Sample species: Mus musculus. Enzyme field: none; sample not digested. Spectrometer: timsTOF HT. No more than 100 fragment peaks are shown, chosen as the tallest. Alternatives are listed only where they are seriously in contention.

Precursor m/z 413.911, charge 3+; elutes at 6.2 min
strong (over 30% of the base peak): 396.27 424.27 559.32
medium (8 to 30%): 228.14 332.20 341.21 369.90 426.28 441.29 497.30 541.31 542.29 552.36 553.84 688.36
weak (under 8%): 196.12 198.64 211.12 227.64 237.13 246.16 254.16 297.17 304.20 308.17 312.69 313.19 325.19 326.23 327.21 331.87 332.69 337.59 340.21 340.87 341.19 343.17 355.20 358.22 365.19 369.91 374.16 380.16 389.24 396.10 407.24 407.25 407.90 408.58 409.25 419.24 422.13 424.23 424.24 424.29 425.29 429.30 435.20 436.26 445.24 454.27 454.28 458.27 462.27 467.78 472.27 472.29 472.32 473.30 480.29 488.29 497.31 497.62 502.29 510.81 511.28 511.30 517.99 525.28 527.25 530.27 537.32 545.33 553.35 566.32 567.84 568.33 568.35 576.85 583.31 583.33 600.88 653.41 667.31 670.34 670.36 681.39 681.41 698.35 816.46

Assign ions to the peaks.
462.27 [y4]; 559.32 [y5]; 688.36 [y6]; 816.46 [y7]; 458.27 [y8(2+)]; 228.14 [b2]; 325.19 [b3]; 424.27 [b4]; 552.36 [b5]; 681.41 [b6]; 341.21 [b6(2+)]; 467.78 [b8(2+)]; 511.30 [b9(2+)]; 567.84 [b10(2+)]; 445.24 [y4-NH3]; 541.31 [y5-H2O]; 542.29 [y5-NH3]; 670.36 [y6-H2O]; 211.12 [b2-NH3]; 308.17 [b3-NH3]; 407.24 [b4-NH3]; 332.20 [b6-H2O(2+)]; 332.69 [b6-NH3(2+)]; 502.29 [b9-H2O(2+)]; 396.27 [a4]; 653.41 [a6]; 407.90 [prec-H2O(3+)]; 341.19 [int(PRS)]; 454.27 [int(PVKE)]; 454.28 [int(PRSL)]

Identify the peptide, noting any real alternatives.
ARPVKEPRSLS, confident

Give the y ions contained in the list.
y4, y5, y6, y7 and y8.

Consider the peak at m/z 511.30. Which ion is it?
m/z 511.30: b9(2+), the first 9 residues (ARPVKEPRS), charge 2+.

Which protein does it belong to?
ProSAAS (Pcsk1n, Q9QXV0), residues 34 to 44.

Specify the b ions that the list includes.
b2, b3, b4, b5, b6, b8, b9 and b10.